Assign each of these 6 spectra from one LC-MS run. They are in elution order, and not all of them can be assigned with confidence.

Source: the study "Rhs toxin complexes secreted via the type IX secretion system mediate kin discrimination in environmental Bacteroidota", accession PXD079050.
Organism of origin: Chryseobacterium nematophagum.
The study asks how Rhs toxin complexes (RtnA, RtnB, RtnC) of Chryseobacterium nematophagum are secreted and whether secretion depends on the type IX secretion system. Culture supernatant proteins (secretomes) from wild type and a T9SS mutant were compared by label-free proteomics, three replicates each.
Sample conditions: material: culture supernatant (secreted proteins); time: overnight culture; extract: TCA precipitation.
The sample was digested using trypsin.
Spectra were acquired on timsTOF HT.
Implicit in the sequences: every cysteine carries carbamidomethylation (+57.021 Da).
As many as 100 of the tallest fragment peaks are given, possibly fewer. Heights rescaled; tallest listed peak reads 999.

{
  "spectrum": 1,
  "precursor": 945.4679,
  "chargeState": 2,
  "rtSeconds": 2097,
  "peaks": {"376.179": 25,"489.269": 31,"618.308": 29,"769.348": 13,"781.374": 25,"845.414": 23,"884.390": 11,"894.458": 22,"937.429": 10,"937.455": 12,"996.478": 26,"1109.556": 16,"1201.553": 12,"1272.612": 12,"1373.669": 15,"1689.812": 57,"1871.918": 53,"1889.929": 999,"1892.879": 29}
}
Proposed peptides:
1. TVTQSHDNILYEIDNK | near certain
Modified residues: none
Monoisotopic mass: 1888.9167 Da
Explained intensity: 91%
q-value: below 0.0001
Labelled peaks:
1889.929 precursor
1689.812 y14
489.269 y4
618.308 y5
996.478 b9
781.374 y6
376.179 y3
845.414 y14(2+)
894.458 y7
1109.556 b10
1373.669 y11
769.348 b7
1272.612 b11

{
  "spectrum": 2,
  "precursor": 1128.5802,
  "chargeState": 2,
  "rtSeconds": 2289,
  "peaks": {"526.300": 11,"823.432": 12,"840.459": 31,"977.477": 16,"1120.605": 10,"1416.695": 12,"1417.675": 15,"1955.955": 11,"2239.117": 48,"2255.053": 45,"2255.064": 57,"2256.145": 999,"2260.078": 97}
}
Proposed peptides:
1. ANQVITNVPNIDMNSDLKNR | toss-up
Labelled peaks:
2256.145 precursor
840.459 b8
977.477 y8
823.432 b8-NH3
1416.695 y12
526.300 b5

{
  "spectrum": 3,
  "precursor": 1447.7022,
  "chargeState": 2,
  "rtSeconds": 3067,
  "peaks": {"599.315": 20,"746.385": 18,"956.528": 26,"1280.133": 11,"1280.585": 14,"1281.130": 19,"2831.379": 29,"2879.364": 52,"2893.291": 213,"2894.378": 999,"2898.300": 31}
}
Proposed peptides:
1. AGKNEVFPIPLDAM(+15.99)NQSNGAFVQNPGY | toss-up
Labelled peaks:
2894.378 precursor
956.528 b9
599.315 b6
746.385 b7
1280.133 b24(2+)

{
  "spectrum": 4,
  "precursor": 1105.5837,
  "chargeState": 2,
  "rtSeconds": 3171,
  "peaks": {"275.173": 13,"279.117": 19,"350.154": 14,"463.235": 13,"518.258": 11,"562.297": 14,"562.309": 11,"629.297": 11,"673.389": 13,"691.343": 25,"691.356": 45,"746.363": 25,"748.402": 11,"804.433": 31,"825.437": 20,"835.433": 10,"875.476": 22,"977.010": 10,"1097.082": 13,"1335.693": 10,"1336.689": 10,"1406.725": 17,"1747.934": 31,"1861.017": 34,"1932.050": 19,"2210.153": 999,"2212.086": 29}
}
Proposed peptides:
1. MFAIVEIAGLQYKVEQDQK | near certain
Modified residues: none
Monoisotopic mass: 2209.1453 Da
Explained intensity: 90%
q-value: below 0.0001
Labelled peaks:
2210.153 precursor
1861.017 y16
804.433 b7
1747.934 y15
691.343 b6
746.363 y6
875.476 b8
1932.050 y17
279.117 b2
1406.725 y12
350.154 b3
275.173 y2
1097.082 precursor-NH3(2+)
463.235 b4
562.309 b5
518.258 y4
629.297 y5-H2O
1336.689 b12
1335.693 y11

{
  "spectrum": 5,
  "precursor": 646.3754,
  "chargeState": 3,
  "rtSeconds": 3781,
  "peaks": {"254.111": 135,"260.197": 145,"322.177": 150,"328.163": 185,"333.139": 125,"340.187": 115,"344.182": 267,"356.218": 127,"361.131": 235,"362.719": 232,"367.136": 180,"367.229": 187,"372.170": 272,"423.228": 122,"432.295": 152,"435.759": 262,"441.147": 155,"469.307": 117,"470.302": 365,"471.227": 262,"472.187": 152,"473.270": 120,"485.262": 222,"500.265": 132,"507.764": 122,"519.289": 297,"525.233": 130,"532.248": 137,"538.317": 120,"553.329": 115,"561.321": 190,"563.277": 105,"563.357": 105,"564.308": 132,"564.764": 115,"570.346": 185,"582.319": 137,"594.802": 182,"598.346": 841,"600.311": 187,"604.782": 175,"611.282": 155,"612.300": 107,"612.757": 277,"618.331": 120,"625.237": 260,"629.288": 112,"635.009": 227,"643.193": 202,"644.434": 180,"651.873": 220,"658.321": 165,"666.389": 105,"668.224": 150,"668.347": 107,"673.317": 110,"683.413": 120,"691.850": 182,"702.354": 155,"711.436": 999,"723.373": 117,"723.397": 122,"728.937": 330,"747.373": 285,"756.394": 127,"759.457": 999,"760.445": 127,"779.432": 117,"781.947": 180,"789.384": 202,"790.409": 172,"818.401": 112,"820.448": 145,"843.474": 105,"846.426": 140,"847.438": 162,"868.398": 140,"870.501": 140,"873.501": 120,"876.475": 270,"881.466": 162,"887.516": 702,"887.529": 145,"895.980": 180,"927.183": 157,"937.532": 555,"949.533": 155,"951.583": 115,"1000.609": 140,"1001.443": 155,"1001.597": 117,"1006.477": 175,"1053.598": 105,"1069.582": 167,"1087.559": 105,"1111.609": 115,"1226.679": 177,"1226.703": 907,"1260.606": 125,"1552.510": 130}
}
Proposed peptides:
1. LLELEIPEIQDGTIILK | near certain
Modified residues: none
Monoisotopic mass: 1936.1132 Da
Explained intensity: 32%
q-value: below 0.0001
Labelled peaks:
711.436 b6
759.457 y7
1226.703 y11
598.346 b5
887.516 y8
937.532 b8
435.759 y8-NH3(2+)
485.262 int. LELE
644.434 y6
322.177 int. EIP-H2O
260.197 y2
870.501 y8-NH3
1000.609 y9
356.218 b3
469.307 b4
340.187 int. EIP

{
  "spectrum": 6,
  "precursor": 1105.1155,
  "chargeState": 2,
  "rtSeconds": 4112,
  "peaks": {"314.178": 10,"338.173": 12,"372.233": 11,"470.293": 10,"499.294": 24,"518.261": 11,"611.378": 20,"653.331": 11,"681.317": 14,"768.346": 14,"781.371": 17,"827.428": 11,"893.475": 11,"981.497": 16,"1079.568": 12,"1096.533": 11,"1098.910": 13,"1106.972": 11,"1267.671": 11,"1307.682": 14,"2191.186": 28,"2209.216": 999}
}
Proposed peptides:
1. LAEIALKYDIVVISDEVYR | very likely
Modified residues: none
Monoisotopic mass: 2208.2042 Da
Explained intensity: 83%
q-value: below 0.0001
Labelled peaks:
2209.216 precursor
611.378 b6
681.317 y5
1307.682 y11
768.346 y6
1079.568 y9